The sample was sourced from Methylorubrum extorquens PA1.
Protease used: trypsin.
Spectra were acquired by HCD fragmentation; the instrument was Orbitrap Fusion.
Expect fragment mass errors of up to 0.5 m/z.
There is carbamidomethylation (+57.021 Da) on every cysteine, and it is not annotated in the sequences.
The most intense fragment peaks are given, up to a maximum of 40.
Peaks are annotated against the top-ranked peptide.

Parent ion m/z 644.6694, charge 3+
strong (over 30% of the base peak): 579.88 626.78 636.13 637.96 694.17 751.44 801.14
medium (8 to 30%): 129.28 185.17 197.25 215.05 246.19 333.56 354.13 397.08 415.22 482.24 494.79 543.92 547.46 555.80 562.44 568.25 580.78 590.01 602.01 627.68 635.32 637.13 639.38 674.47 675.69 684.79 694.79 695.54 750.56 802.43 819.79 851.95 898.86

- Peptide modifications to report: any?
  Nope.

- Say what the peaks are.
  - 246.19: y2+ +AR
- 674.47: y6+
- 802.43: y7+ +K
- 494.79: y9++ +GE
- 579.88: y11++ +GL
- 694.17: y13++ +ID
- 750.56: y14++ +I
- 801.14: y15++ +T
- 851.95: y16++ +T
- 568.25: y16+++
- 602.01: y17+++ +T
- 415.22: b4-H2O+

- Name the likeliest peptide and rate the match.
  1. ETTTIIDGLGEKADIEAR	0.99